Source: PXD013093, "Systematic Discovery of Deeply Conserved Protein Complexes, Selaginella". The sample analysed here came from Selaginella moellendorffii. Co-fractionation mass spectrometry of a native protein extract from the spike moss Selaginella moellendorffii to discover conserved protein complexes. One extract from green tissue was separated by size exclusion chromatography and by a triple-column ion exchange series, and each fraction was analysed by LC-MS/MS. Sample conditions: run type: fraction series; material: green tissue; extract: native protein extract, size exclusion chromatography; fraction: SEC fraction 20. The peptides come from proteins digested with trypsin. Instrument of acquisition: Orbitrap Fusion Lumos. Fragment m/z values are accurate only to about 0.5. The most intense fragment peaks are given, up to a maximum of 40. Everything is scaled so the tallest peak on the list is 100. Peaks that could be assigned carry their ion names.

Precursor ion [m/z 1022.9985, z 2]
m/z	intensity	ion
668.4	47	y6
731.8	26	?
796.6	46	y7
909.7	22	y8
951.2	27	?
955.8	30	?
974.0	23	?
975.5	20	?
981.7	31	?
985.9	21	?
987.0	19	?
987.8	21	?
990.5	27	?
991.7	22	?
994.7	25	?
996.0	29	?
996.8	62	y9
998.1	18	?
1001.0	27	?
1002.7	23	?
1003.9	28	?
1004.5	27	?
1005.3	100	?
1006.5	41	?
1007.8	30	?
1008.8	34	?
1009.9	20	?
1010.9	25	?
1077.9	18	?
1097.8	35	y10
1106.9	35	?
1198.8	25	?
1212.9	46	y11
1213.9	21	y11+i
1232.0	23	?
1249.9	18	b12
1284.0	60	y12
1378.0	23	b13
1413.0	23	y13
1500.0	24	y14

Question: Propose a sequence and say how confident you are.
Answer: VLTMTSEADTSLQSTFASR (confident)

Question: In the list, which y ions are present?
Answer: y6, y7, y8, y9, y10, y11, y12, y13 and y14.

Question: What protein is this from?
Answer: Glutamate decarboxylase (SELMODRAFT_164618, D8QTG6), residues 2 to 20.

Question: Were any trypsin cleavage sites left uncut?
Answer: No, none.

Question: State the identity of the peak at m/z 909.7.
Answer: Peak m/z 909.7 -> y8: the last 8 residues (LQSTFASR), charge 1+.